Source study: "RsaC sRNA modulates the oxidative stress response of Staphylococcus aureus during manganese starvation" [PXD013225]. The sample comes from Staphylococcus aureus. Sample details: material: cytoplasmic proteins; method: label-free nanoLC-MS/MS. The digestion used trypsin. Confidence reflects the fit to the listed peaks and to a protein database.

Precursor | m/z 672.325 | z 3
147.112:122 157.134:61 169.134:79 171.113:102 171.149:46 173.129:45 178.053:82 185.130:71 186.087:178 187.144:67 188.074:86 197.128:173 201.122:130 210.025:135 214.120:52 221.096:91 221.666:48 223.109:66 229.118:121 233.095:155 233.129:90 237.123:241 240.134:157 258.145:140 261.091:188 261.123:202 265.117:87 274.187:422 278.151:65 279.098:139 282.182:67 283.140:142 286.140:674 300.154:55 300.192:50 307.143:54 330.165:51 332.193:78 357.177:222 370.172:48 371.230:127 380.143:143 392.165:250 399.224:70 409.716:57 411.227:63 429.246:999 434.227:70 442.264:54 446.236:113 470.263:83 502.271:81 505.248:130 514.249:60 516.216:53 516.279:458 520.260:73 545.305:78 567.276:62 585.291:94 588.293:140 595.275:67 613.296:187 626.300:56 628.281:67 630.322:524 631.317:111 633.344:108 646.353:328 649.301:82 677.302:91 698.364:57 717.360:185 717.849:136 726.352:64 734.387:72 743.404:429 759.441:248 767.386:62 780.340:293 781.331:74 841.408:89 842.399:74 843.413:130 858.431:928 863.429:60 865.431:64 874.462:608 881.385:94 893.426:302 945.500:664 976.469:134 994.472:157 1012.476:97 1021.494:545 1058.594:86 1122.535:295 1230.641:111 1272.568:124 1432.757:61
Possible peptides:
#1 MEKPYMLTYDLNSPGQK	almost certain
Modifications: none
Formula: C89H139N21O28S2
Calculated mass: 2013.9540 Da
Taxon: Staphylococcus aureus
Order taken from the database: M1-E2, K3-Y5, G15-Q16
Explained peaks:
- y1, 147.112
- internal-GQ, 186.087
- internal-DL-CO, 201.122
- internal-DL, 229.118
- a2, 233.095
- internal-PY-CO, 233.129
- internal-TY-CO, 237.123
- y2-NH3, 258.145
- b2, 261.091
- internal-PY, 261.123
- internal-TY, 265.117
- internal-YD, 279.098
- internal-PGQ, 283.140
- y3, 332.193
- internal-SPGQ, 370.172
- internal-TYD, 380.143
- internal-PYM, 392.165
- y4, 429.246
- internal-PYML, 505.248
- y5, 516.279
- internal-KPYM, 520.260
- y6-NH3, 613.296
- y6, 630.322
- b5, 649.301
- y7, 743.404
- b6, 780.340
- y8-NH3, 841.408
- b14++, 842.399
- y8, 858.431
- a7, 865.431
- b7, 893.426
- b8-H2O, 976.469
- b8, 994.472
- y9, 1021.494
- y10, 1122.535
- b10, 1272.568